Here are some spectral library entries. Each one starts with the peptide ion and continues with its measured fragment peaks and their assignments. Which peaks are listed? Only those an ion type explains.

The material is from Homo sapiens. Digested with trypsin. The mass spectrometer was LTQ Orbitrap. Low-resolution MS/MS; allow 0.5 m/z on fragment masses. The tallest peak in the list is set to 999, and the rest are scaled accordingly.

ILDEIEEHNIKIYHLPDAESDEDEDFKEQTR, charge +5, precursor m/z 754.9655
404.4 88 y3
533.3 119 y4
638.0 926 y16^3+
661.4 51 y5
808.6 61 y6
826.1 198 b21^3+
849.9 180 y14^2+ or y21-18^3+
874.8 300 b14^2+
907.6 246 y15^2+
931.3 734 b15^2+
956.2 999 y16^2+
Confidence in the match: very high

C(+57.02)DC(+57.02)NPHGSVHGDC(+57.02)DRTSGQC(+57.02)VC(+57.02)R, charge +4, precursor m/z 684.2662
436.3 73 b3
550.3 64 b4
562.5 261 y9^2+
570.1 437 y14^3+
582.8 53 b10^2+
611.4 83 b11^2+
632.2 82 y16^3+
651.3 480 y17^3+
697.1 503 y18^3+
699.8 150 y11^2+
729.3 529 y19^3+
757.4 51 y12^2+
767.2 87 b6-17 or y20^3+
786.1 999 y13^2+
820.7 683 y21^3+
854.6 427 y14^2+
858.9 99 y22^3+
947.6 79 y16^2+
976.1 502 y17^2+
Confidence in the match: very high

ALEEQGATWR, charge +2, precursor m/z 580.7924
175.2 218 y1
361.2 373 y2
443.4 125 b4
462.3 999 y3
488.8 134 y8^2+
533.4 339 y4
545.5 185 y9^2+
553.4 164 b5-18
590.3 713 y5
628.4 159 b6
681.3 108 b7-18
699.3 211 b7
718.4 669 y6
800.4 129 b8
847.5 595 y7
976.5 509 y8
Confidence in the match: very high